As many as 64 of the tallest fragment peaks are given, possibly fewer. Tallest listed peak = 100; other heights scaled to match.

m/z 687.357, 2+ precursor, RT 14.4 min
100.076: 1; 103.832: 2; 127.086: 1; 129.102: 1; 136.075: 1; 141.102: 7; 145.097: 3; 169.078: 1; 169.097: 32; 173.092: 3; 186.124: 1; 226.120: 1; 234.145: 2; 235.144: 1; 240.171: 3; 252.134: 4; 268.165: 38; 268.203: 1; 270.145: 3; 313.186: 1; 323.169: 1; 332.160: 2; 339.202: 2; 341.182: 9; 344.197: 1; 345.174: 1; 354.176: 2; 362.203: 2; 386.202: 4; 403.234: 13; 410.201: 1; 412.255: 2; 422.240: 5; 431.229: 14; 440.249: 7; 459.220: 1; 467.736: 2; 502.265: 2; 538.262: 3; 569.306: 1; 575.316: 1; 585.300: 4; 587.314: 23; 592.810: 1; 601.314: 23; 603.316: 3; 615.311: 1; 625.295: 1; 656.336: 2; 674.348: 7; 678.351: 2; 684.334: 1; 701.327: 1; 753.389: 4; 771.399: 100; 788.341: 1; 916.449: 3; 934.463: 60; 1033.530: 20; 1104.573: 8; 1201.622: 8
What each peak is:
234.145 y2
362.203 y3
587.314 y5
674.348 y6
771.399 y7
386.202 y7^2
934.463 y8
467.736 y8^2
1033.530 y9
1104.573 y10
1201.622 y11
601.314 y11^2
173.092 b2
270.145 b3
341.182 b4
440.249 b5
603.316 b6
129.102 y1-H2O
344.197 y3-H2O
345.174 y3-NH3
569.306 y5-H2O
656.336 y6-H2O
753.389 y7-H2O
916.449 y8-H2O
459.220 y8-NH3^2
252.134 b3-H2O
323.169 b4-H2O
422.240 b5-H2O
585.300 b6-H2O
145.097 a2
313.186 a4
412.255 a5
575.316 a6
678.351 precursor-H2O^2
141.102 internal PA-CO
169.097 internal PA
226.120 internal PQ
268.165 internal PAV
354.176 internal PQQ
410.201 internal PSPQ
431.229 internal PAVY
538.262 internal PSPQQ
615.311 internal PAVYPS
625.295 internal PSPQQS
136.075 imm. Y
Peptide: ATPAVYPSPQQSK
Confidence: almost certain
Mods: none
Calculated mass: 1372.6987 Da
Intensity explained: 92%
Measured neutral mass: 1372.699 Da
Order not shown by the fragments: A1-T2, P9-Q10, S12-K13

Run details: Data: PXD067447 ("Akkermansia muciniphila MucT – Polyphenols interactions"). Organism of origin: Akkermansia muciniphila ATCC BAA-835. Recorded for this sample: strain: MucT (ATCC BAA-835); material: cells; medium: basal medium; treatment: vehicle control; time: 21 h. Cleavage enzyme: trypsin. Fragmentation by HCD; spectra measured on Orbitrap Exploris 480.